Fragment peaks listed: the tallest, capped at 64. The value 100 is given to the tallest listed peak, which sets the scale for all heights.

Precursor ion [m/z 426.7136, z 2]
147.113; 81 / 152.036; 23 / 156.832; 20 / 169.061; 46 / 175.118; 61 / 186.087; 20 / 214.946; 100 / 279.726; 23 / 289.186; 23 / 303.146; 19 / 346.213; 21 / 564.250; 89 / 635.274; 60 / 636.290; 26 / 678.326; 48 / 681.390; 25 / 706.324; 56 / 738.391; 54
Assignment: YREDAAK (85%)
PTMs: none | Explained intensity: 47% | Cleavages seen: 3 of 6 | Observed mass: 851.413 Da
Fragment matches:
147.113 → y1
289.186 → y3
303.146 → b2-NH3
564.250 → b4
635.274 → b5
678.326 → a6
706.324 → b6

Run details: Source organism: Mycobacterium tuberculosis. Conditions of this sample: material: cells; medium: Middlebrook 7H9 with OADC; extract: whole-cell lysate, in-gel trypsin digest. Protease used: trypsin. Acquired on Q Exactive.